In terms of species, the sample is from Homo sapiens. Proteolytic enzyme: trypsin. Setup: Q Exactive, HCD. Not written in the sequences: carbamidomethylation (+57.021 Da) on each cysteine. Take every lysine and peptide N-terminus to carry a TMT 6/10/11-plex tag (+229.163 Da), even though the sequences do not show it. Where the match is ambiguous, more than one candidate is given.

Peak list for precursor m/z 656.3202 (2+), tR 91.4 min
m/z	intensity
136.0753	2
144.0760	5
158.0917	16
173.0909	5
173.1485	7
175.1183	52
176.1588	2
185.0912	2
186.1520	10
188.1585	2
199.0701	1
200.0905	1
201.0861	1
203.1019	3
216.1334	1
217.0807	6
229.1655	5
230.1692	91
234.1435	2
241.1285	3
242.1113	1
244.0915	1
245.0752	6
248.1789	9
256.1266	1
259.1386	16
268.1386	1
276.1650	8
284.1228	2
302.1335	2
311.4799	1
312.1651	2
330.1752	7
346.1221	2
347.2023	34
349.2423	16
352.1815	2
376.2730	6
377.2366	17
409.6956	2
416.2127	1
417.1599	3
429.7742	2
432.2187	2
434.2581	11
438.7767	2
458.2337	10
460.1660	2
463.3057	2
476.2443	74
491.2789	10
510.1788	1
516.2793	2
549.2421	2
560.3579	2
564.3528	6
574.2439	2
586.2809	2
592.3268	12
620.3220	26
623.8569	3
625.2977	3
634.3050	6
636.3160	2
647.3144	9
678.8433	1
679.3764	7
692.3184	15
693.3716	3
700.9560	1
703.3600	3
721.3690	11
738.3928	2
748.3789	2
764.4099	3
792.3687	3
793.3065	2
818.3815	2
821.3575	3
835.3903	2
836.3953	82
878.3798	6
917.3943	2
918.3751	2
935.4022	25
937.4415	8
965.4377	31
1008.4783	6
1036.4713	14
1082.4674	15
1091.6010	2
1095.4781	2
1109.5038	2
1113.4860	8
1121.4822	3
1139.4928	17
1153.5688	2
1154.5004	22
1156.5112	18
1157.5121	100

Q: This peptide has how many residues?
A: Number of residues: 10.

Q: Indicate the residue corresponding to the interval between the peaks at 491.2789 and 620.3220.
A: The gap amounts to 129.0431; the matching residue is glutamate (E) at residue mass 129.0426.

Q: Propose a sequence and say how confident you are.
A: FGGETDEATR (99%)

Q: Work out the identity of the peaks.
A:
mz,ion
230.1692,tag ion
836.3953,b6+
476.2443,y4+
175.1183,y1+
347.2023,y3+
965.4377,b7+
620.3220,b4+
935.4022,y9+
377.2366,b1+
349.2423,a1+
158.0917,y1-NH3+
259.1386,y2-NH3+
692.3184,y6+
1036.4713,b8+
592.3268,a4+
434.2581,b2+
721.3690,b5+
458.2337,y4-H2O+
491.2789,b3+
647.3144,precursor-H2O++
276.1650,y2+
937.4415,a7+
330.1752,y3-NH3+
878.3798,y8+
217.0807,int. TD
1008.4783,a8+
245.0752,int. DE
173.0909,int. AT
693.3716,a5+
417.1599,int. TDEA
821.3575,y7+
703.3600,b5-H2O+
346.1221,int. ETD
284.1228,int. EAT-H2O
818.3815,b6-H2O+
918.3751,y9-NH3+
574.2439,y5-NH3+
917.3943,y9-H2O+
302.1335,int. EAT
199.0701,int. TD-H2O
201.0861,int. EA
244.0915,int. GGE

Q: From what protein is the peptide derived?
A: Aldehyde dehydrogenase family 3 member A2 (ALDH3A2, P51648), residues 302 to 311.

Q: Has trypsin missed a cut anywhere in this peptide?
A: Zero missed sites.

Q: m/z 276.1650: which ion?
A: Identity of m/z 276.1650: y2+ - the last 2 residues (TR), charge 1+.